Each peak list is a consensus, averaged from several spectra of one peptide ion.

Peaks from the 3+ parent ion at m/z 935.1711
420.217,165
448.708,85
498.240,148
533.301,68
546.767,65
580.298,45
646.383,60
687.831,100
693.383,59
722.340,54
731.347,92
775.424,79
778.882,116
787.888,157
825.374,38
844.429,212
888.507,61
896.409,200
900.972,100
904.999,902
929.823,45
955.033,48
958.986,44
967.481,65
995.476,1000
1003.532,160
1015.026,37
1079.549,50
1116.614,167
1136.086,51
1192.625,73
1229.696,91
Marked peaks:
y3 420.217
b10++ 448.708
b11++ 498.240
y4 533.301
b12++ 546.767
int(PPNASL) 580.298
y5 646.383
b15++ 687.831
b16-H2O++ 722.340
b16++ 731.347
y6 775.424
b17-H2O++ 778.882
b17++ 787.888
b9 825.374
b18++ 844.429
y7 888.507
b10 896.409
b19++ 900.972
y16++ 904.999
a11 967.481
b11 995.476
y8 1003.532
b21++ 1015.026
b22++ 1079.549
y9 1116.614
b23++ 1136.086
b24++ 1192.625
y10 1229.696
Candidate peptides:
1. GRPAAGEEGAVPPNASLLIDLELISWK (0.99)
Modifications: none
Calculated monoisotopic mass: 2802.4916 Da
Bonds covered: 14 of 26

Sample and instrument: Source species: Zea mays. Ion dissociation was performed by CID.